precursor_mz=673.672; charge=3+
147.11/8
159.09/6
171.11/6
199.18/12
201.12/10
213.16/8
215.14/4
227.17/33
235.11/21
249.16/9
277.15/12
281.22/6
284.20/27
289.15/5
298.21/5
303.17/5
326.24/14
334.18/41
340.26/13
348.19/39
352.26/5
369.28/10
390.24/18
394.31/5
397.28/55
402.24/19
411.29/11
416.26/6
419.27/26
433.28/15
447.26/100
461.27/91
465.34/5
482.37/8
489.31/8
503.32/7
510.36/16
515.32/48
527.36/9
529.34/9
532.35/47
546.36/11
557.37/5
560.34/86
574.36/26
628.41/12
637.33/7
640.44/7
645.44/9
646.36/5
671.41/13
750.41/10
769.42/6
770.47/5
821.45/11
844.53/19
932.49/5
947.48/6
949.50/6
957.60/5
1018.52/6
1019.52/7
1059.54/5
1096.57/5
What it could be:
* GSTQATFMVFQALAQYQK, probability 0.75
Observed mass: 2017.994 Da
Peak annotations:
147.11/8 "y1"
159.09/6 "?"
171.11/6 "?"
199.18/12 "?"
201.12/10 "?"
213.16/8 "?"
215.14/4 "?"
227.17/33 "?"
235.11/21 "?"
249.16/9 "?"
277.15/12 "?"
281.22/6 "?"
284.20/27 "?"
289.15/5 "?"
298.21/5 "?"
303.17/5 "?"
326.24/14 "?"
334.18/41 "?"
340.26/13 "?"
348.19/39 "?"
352.26/5 "?"
369.28/10 "?"
390.24/18 "?"
394.31/5 "?"
397.28/55 "?"
402.24/19 "?"
411.29/11 "?"
416.26/6 "?"
419.27/26 "?"
433.28/15 "?"
447.26/100 "?"
461.27/91 "?"
465.34/5 "?"
482.37/8 "?"
489.31/8 "?"
503.32/7 "?"
510.36/16 "?"
515.32/48 "?"
527.36/9 "?"
529.34/9 "?"
532.35/47 "?"
546.36/11 "?"
557.37/5 "?"
560.34/86 "?"
574.36/26 "?"
628.41/12 "?"
637.33/7 "y5"
640.44/7 "?"
645.44/9 "?"
646.36/5 "?"
671.41/13 "?"
750.41/10 "y6"
769.42/6 "?"
770.47/5 "?"
821.45/11 "y7"
844.53/19 "?"
932.49/5 "y8-NH3"
947.48/6 "?"
949.50/6 "y8"
957.60/5 "?"
1018.52/6 "?"
1019.52/7 "?"
1059.54/5 "?"
1096.57/5 "y9"

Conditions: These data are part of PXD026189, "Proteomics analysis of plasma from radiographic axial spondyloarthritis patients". The origin of the sample is Homo sapiens. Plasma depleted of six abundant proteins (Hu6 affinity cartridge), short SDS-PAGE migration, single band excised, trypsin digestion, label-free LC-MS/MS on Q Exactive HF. Experimental condition: material: depleted plasma; treatment: adalimumab; clinical group: axial spondyloarthritis, non-responder. Proteolysis: trypsin. Source instrument: Q Exactive HF.